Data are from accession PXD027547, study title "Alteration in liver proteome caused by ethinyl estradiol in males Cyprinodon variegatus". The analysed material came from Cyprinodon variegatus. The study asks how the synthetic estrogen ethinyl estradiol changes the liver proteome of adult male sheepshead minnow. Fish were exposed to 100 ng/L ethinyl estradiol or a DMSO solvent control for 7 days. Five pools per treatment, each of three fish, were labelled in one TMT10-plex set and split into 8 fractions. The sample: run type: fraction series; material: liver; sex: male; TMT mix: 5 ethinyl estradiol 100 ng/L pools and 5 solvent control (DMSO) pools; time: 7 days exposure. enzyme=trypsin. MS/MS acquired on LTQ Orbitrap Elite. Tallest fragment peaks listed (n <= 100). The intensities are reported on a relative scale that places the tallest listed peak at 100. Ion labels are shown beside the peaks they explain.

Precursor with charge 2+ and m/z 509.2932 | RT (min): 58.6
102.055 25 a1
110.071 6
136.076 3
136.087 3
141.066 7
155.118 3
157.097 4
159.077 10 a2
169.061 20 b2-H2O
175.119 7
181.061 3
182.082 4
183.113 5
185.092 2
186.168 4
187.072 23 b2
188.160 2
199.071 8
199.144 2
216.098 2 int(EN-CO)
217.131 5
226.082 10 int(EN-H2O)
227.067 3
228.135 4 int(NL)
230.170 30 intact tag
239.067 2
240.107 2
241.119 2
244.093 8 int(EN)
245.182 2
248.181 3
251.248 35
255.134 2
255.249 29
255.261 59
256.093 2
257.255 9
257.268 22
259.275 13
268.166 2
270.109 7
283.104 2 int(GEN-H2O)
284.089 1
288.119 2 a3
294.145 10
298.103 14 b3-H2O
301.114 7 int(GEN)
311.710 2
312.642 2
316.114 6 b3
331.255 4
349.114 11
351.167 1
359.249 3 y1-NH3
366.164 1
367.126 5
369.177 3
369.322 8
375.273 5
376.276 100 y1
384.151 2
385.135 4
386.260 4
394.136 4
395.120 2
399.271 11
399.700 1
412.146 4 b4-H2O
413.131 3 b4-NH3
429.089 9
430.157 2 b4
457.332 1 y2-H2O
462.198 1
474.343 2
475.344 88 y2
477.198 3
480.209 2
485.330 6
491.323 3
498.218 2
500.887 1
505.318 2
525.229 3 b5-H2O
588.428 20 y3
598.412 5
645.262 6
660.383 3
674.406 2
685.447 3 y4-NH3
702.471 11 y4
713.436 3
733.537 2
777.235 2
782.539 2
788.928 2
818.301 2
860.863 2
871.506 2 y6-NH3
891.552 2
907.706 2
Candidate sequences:
- EGENLVK[TMT6plex], probability 98%
Calculated mass: 1016.5705 Da
Matched intensity: 50%
Bond coverage: 5 of 6
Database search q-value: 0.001
Source protein: Sterol carrier protein 2 (A0A3Q2CYW3)
Protein's organism: Cyprinodon variegatus